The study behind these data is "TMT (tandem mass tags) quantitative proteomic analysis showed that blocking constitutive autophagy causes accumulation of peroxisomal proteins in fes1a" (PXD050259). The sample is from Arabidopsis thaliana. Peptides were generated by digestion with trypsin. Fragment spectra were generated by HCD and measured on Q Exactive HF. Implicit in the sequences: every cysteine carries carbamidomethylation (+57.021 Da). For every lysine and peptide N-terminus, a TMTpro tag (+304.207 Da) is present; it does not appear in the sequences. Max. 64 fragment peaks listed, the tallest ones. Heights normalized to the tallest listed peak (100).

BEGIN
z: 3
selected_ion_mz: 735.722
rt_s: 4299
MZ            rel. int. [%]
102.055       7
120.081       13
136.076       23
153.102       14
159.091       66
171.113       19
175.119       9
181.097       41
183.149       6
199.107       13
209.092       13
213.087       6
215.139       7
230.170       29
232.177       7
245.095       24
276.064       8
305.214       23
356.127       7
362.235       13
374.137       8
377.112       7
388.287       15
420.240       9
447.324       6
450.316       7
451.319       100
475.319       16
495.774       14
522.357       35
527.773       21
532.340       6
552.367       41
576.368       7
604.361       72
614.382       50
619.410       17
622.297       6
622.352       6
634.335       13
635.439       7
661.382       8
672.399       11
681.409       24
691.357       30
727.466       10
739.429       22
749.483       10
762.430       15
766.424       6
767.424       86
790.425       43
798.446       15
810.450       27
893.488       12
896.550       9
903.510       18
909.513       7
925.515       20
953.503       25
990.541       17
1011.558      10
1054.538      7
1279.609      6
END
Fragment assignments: 102.055: imm E | 136.076: imm Y | 159.091: imm W | 171.113: int PT-CO | 181.097: int PT-H2O | 199.107: int PT | 245.095: int PM[Oxidation] | 305.214: cleaved tag | 356.127: int PM[Oxidation]E-H2O | 362.235: b1 | 374.137: int PM[Oxidation]E | 447.324: a2 | 451.319: y1 | 475.319: b2 | 495.774: y6-CH4SO²⁺ | 527.773: y6²⁺ | 552.367: y2 | 576.368: a3 | 604.361: b3 | 681.409: y3 | 739.429: a4 | 767.424: b4 | 810.450: y4 | 893.488: y5-CH4SO | 953.503: b5 | 990.541: y6-CH4SO | 1054.538: y6
Plausible peptides:
1. GLEYWPTPM[Oxidation]EETK (99%)
Modified residues: oxidation on M9
Formula: C88[13C]14H155N17[15N]4O30S
Explained intensity: 59%
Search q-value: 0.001
Residues whose order the peaks leave open: P6-T7, P8-M9